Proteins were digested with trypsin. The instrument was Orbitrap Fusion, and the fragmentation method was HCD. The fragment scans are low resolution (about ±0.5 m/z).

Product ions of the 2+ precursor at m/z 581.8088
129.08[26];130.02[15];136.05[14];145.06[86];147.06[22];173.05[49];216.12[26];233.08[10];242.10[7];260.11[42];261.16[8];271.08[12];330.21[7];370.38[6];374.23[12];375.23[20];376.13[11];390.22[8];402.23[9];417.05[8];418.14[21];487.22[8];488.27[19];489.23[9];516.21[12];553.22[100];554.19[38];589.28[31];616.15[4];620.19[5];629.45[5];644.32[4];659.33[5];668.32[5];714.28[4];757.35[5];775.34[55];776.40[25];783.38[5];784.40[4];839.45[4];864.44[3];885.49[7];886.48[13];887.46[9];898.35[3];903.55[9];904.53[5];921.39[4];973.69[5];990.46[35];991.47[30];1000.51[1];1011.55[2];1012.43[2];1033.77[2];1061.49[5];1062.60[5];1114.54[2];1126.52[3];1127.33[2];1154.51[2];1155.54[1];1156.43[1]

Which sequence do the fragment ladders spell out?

The precursor is at m/z 581.8088, its charge is 2+, and its neutral mass is 1161.603 Da.

y-ion ladder, read starting at the C-terminus, from H2O plus a proton (19.018):
y1 147.06: +128.04 = K/Q
y3 375.23: +228.17 = a gap that fits D + L/I, or E + V, or M + P, or N + N (order open)
y4 488.27: +113.04 = L/I
y5 589.28: +101.01 = T
y6 775.34: +186.06 = W
y7 903.55: +128.21 = K/Q
y8 990.46: +86.91 = S
y9 1061.49: +71.03 = A
The whole peptide (MH+) lies 101.12 above the last y ion, matching T

So far the sequence reads TAS(K/Q)WTL<gap 228.17>(K/Q), with masses in place of the unread parts. Read L as L or I.

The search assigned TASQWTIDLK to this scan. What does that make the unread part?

The gap of 228.17 is DL, calculated 228.111.
The whole peptide comes to 1161.603 Da, against 1161.603 measured.

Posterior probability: 0.99
Interpreted peaks: 147.06 y1, 375.23 y3, 488.27 y4, 589.28 y5, 775.34 y6, 903.55 y7, 990.46 y8, 1061.49 y9, 173.05 b2, 129.08 y1-H2O, 757.35 y6-H2O, 145.06 a2, 260.11 y2 or b3, 886.48 y7-NH3 or b8-NH3, 776.40 y6 iso1, 904.53 y7 iso1, 1062.60 y9 iso1